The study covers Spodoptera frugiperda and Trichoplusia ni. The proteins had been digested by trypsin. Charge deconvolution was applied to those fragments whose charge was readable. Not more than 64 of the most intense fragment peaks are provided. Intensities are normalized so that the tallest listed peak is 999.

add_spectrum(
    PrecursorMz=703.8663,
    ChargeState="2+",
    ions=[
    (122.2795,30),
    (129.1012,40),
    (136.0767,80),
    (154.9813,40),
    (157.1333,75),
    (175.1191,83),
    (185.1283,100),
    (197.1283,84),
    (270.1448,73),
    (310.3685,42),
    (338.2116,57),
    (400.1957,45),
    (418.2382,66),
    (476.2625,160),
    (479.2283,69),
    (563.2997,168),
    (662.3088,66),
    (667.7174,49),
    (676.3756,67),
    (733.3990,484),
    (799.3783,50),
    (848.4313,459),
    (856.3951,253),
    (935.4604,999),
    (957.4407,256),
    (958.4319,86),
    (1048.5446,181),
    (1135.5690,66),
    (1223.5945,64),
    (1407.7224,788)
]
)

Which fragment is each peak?
y9+	935.4604
y7+	733.3990
y8+	848.4313
y10+	1048.5446
y5+	563.2997
y4+	476.2625
b2+	185.1283
y1+	175.1191
a2+	157.1333
y6+	676.3756
y11+	1135.5690

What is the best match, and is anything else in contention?
LASSLSN[Deamidated]GISPGFR
Estimated confidence: 0.99

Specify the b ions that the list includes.
b2.